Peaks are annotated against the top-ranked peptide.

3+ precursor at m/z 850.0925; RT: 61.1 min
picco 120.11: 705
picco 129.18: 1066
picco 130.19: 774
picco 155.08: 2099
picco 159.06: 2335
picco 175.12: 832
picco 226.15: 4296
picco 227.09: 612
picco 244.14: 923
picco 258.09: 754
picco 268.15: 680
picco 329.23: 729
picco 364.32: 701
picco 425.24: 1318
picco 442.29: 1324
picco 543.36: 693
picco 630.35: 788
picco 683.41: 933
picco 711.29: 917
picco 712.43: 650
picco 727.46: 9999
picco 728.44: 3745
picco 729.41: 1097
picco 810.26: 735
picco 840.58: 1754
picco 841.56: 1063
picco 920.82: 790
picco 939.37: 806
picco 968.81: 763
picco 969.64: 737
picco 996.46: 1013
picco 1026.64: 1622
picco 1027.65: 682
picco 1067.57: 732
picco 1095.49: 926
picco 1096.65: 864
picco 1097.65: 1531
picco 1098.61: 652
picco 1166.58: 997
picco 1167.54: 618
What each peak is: y1 +R = 175.12; y4 +PGI = 442.29; y5 +T = 543.36; y6 +S = 630.35; y7 +P = 727.46; y7 2+ = 364.32; y8 +L = 840.58; y9 +W = 1026.64; y10 +A = 1097.65; b3 +ATA = 244.14; b10 = 1067.57; b11 +V = 1166.58; y4-NH3 = 425.24; b2-H2O = 155.08; b3-H2O = 226.15; immonium W = 159.06; y7 M+1 = 728.44; y8 M+1 = 841.56; y9 M+1 = 1027.65; y10 M+1 = 1098.61; b11 M+1 = 1167.54
Proposed peptides: {"ATALPSDNHC(cam)VEGVAWLPSTPGIR": "99%"}
Monoisotopic mass: 2547.2540 Da
Mass error: +0.7 ppm
Share of listed intensity explained: 71%
Bond coverage: 11 of 23
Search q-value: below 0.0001
Protein match: Ataxin-1 (Atxn1, P54254)
Protein positions: 30-53
Protein's organism: Mus musculus
Observed mass: 2547.256 Da
Order not shown by the fragments: A1-A3, L4-C10, E12-V14, P21-I23

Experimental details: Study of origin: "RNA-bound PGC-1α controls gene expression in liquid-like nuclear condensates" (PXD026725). Species sampled: Mus musculus. Cleavage enzyme: trypsin. Fragment m/z values are accurate only to about 0.5.